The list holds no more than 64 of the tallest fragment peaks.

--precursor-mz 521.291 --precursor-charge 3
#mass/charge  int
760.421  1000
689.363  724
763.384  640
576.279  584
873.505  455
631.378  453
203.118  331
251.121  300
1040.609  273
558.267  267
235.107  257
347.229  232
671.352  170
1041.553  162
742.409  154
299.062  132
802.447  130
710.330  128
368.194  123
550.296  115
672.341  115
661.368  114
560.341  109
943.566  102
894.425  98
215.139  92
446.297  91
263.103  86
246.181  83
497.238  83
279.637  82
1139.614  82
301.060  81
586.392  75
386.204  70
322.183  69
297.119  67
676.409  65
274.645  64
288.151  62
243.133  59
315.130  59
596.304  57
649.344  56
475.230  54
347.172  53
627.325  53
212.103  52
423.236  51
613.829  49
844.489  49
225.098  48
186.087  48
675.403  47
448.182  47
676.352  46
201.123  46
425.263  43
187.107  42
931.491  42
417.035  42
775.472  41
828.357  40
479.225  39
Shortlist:
* KW[+31.9898]QTLIEANVTVK [leaning, 80%]
Neutral mass: 1560.851 Da
Peak assignments: {"y7": 760.421, "b5": 689.363, "b4": 576.279, "y8": 873.505, "y6": 631.378, "b4-H2O": 558.267, "y3": 347.229, "b5-H2O": 671.352, "y7-H2O": 742.409, "b6": 802.447, "b5-NH3": 672.341, "a5": 661.368, "y5": 560.341, "y4-NH3++": 215.139, "y4": 446.297, "y2": 246.181, "b4-H2O++": 279.637, "internal-ANVT": 386.204, "internal-EAN-H2O": 297.119, "internal-IE": 243.133, "internal-EAN": 315.130, "b3": 475.230, "b2": 347.172, "internal-AN": 186.087, "internal-W[+31.9898]QT": 448.182, "internal-VT": 201.123, "b7": 931.491}

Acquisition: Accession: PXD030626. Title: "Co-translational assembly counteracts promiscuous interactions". The sample derives from Saccharomyces cerevisiae. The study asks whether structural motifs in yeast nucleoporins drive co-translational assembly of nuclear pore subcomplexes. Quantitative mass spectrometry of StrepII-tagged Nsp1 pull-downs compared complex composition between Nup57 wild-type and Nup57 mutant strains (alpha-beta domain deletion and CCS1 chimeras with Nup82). Sample conditions: material: affinity pull-down eluate. The protein sample was treated with trypsin for digestion. The instrument used was Orbitrap Fusion Lumos. Peaks come from MaxQuant's processed lists, in which most multiply charged fragments are given as 1+.